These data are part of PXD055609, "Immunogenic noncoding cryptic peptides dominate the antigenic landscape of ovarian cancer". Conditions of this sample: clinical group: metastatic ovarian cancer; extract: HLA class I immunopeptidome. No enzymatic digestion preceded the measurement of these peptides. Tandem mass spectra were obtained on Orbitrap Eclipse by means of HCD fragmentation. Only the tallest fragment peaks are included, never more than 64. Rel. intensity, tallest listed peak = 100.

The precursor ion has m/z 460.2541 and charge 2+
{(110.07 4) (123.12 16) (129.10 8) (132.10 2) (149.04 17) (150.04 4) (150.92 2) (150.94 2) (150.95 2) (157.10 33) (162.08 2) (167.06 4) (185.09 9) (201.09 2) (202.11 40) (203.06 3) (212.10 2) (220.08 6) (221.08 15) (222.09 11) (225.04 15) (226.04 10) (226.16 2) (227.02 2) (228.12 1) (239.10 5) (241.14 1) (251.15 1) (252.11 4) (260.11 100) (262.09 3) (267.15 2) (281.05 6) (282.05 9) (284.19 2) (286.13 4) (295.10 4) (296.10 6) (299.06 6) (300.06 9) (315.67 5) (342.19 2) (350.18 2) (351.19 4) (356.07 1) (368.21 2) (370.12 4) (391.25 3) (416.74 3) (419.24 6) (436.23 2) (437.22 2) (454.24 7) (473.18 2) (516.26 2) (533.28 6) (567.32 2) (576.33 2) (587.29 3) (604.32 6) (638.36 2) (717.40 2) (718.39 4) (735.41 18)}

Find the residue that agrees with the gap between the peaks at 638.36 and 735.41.
The gap is 97.05, which matches proline (P), residue mass 97.05.

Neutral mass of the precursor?
With 1.00728 as the proton mass, (m/z − 1.00728) × 2 = 918.494 Da.

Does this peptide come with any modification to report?
None to report.

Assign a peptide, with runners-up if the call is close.
SPPALHNAL (0.99)

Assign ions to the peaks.
157.10 (a2) | 735.41 (y7) | 185.09 (b2) | 454.24 (y4) | 110.07 (Imm-H) | 718.39 (y7-NH3) | 416.74 (y8++) | 350.18 (b7-H2O++) | 567.32 (y5) | 437.22 (y4-NH3) | 638.36 (y6) | 132.10 (y1) | 368.21 (y7++) | 436.23 (y4-H2O)

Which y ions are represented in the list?
y1, y4, y5, y6, y7 and y8.

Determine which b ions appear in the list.
b2.

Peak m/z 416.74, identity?
The signal at m/z 416.74 corresponds to y8++, namely the last 8 residues (PPALHNAL), charge 2+.

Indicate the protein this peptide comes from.
Bromodomain-containing protein 4 (BRD4, O60885), residues 858 to 866.